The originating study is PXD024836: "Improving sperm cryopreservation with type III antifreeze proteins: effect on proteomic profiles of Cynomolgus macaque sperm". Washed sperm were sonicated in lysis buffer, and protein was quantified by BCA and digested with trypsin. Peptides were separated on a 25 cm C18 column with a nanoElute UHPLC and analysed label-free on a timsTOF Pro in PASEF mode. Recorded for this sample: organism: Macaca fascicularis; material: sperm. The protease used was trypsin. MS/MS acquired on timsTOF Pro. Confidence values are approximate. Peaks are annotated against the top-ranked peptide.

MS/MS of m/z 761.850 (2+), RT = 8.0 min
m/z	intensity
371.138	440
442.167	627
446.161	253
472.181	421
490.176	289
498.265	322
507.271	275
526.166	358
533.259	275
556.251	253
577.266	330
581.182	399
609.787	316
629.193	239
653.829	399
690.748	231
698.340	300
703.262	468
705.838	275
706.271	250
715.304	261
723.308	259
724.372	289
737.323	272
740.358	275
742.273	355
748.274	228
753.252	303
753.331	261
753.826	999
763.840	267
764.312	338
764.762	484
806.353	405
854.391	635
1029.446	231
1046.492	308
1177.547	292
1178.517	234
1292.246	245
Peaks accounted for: none
Proposed peptide: unknown
Observed mass: 1521.685 Da